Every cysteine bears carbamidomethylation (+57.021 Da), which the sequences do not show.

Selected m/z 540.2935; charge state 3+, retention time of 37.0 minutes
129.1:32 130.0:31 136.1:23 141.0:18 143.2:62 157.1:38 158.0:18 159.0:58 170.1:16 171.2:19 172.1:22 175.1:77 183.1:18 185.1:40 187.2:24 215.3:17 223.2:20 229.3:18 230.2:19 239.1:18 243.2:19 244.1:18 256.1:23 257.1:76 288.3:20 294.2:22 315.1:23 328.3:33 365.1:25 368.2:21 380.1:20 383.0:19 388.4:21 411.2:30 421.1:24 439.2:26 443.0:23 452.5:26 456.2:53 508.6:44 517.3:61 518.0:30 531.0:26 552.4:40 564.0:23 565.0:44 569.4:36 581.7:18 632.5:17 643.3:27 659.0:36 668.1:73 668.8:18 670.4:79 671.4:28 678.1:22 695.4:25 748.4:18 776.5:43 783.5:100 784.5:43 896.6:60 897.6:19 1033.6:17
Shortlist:
1. GGGIATEHLITLGHSR | 99%
Calculated mass: 1617.8587 Da | Mass error: -0.0 ppm | Intensity explained: 38% | Backbone bonds with an ion: 11 of 15 | Precursor neutral mass: 1617.859 Da | Order not fixed by the main ion series: G13-S15
Fragment annotation: 157.1 (y1-H2O); 172.1 (b3); 175.1 (y1); 388.4 (y10^3+); 439.2 (b6-H2O or y4-NH3); 456.2 (y4); 517.3 (y9^2+); 569.4 (y5); 632.5 (y11^2+); 668.1 (y12^2+); 670.4 (y6); 671.4 (y6 isotope); 783.5 (y7); 784.5 (y7 isotope); 896.6 (y8); 897.6 (y8 isotope); 1033.6 (y9)

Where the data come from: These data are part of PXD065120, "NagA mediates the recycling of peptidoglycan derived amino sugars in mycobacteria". Derived from Mycolicibacterium smegmatis. Whole-cell proteomics of Mycobacterium smegmatis wild type and a nagA deletion mutant grown in 7H9 medium to mid-exponential phase. The study asks how loss of the GlcNAc-6-P deacetylase NagA changes cell wall related protein abundance. Sample details: material: whole cells; medium: Middlebrook 7H9; time: mid-exponential phase (OD600 0.8); genotype: wild type. For digestion, trypsin was used. The instrument used was Orbitrap Fusion. Fragment masses are of low resolution, good to about 0.5 m/z.